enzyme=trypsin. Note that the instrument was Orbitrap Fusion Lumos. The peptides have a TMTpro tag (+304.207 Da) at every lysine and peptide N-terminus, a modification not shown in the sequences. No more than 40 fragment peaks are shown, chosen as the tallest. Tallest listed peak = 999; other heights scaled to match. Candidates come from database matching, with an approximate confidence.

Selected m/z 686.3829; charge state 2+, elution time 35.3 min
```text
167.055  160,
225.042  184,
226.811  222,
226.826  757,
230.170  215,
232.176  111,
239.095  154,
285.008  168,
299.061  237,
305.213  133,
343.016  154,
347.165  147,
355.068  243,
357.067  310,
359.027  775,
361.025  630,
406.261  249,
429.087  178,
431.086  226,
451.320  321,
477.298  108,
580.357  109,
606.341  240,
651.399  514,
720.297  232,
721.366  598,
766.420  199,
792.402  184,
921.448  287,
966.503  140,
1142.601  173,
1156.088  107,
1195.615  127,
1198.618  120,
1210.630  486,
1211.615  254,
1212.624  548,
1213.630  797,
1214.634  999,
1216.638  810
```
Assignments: 305.213 -> intact tag | 406.261 -> b1 | 451.320 -> y1 | 477.298 -> b2 | 580.357 -> y2 | 606.341 -> b3 | 651.399 -> y3 | 721.366 -> b4 | 766.420 -> y4 | 792.402 -> b5 | 921.448 -> b6 | 966.503 -> y6
Rank 1: TAEDAQ[+0.9840]K
Conf.: confident
Other contenders: n/a
Theoretical neutral mass: 1370.7539 Da
Precursor mass error: -1.9 ppm
Explained intensity: 24%
Backbone bonds with an ion: 6 of 6
Precursor neutral mass: 1370.751 Da
Residues the ladder does not order: none